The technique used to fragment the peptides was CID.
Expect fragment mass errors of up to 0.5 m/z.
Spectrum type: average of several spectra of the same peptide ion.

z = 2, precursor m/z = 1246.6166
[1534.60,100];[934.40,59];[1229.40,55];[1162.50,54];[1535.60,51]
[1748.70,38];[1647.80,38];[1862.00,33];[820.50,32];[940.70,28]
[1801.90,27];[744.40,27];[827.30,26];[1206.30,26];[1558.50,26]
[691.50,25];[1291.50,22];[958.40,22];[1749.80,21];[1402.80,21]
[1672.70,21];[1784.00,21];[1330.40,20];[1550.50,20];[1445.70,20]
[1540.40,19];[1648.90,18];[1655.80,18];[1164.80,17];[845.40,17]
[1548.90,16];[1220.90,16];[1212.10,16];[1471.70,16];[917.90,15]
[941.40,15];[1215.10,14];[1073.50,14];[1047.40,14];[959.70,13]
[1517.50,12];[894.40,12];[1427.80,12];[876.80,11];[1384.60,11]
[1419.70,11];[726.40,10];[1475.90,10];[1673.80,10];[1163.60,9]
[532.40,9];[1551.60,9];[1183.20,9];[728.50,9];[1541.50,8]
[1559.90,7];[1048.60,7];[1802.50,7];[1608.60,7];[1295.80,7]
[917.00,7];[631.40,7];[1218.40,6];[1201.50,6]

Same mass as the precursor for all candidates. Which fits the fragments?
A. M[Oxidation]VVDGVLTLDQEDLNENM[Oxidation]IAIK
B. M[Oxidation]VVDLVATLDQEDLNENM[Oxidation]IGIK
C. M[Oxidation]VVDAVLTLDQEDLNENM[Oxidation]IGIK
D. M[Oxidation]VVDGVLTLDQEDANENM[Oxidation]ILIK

Final answer: C, M[Oxidation]VVDAVLTLDQEDLNENM[Oxidation]IGIK.

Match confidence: 0.99
Ions assigned:
691.50: y6
820.50: y7
934.40: y8
1047.40: y9
1162.50: y10
1291.50: y11
1419.70: y12
1534.60: y13
1647.80: y14
1748.70: y15
1862.00: y16
532.40: b5
631.40: b6
744.40: b7
845.40: b8
958.40: b9
1073.50: b10
1201.50: b11
1330.40: b12
1445.70: b13
1558.50: b14
1672.70: b15
1801.90: b16
726.40: b7-H2O
827.30: b8-H2O
1655.80: b15-NH3
1048.60: y9 13C
1163.60: y10 13C
1535.60: y13 13C
1648.90: y14 13C
1673.80: b15 13C
1749.80: y15 13C